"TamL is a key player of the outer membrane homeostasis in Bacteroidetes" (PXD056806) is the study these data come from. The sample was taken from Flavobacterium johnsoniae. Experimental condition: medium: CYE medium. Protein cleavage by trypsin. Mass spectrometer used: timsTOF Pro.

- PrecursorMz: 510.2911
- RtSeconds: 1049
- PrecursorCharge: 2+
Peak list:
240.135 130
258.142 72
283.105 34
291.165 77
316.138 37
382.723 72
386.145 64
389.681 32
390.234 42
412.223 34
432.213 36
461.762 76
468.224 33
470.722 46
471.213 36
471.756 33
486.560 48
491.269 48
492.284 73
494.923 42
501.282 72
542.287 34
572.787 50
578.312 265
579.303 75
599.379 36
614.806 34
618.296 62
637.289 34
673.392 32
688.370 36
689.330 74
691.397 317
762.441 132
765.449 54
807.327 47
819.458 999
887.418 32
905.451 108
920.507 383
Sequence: VTGAISTVGSK, probability 99%
Modifications: none; Elemental formula: C43H78N12O16; Calculated mass: 1018.5659 Da; Matched intensity: 64%; Bonds covered: 7 of 10; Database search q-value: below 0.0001; Measured neutral mass: 1018.568 Da
Fragment assignments:
y3	291.165
y4	390.234
y6	578.312
y7	691.397
y8	762.441
y9	819.458
y10	920.507
b3	258.142
y7-H2O	673.392
b3-H2O	240.135
parent-H2O++	501.282